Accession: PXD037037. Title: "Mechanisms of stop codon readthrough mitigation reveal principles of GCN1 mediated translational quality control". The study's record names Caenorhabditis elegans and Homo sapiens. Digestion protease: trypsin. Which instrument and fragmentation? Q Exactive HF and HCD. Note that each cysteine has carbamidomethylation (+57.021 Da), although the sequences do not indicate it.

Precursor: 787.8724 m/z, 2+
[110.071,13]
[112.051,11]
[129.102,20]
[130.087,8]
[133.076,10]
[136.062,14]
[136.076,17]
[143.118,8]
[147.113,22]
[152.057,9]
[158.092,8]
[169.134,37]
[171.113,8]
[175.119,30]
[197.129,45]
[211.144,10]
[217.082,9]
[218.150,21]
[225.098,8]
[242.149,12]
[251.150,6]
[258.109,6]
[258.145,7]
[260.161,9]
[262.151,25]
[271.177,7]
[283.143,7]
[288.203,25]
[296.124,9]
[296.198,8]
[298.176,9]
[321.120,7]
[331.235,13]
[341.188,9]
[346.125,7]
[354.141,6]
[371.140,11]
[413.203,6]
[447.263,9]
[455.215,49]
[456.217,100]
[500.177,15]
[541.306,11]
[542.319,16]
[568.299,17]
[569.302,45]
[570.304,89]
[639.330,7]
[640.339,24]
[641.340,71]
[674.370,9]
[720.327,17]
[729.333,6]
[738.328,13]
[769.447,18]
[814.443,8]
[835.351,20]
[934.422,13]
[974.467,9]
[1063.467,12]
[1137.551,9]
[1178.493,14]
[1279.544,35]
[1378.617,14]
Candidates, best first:
1) VPVTDEVDASANDSR [very high]
PTMs: none; Molecular formula: C63H103N19O28; Intensity explained: 28%; Bond coverage: 10 of 14; Source protein: EH domain-binding protein 1 (ehbp-1, G5ECW3); Protein positions: 182-196; Measured neutral mass: 1573.730 Da
Annotation: 158.092 y1-NH3, 169.134 a2, 175.119 y1, 197.129 b2, 262.151 y2, 296.198 b3, 298.176 PVT internal, 346.125 TDE internal, 413.203 PVTD internal, 720.327 y7, 729.333 y14-H2O 2+, 738.328 y14 2+, 835.351 y8, 934.422 y9, 1063.467 y10, 1178.493 y11, 1279.544 y12, 1378.617 y13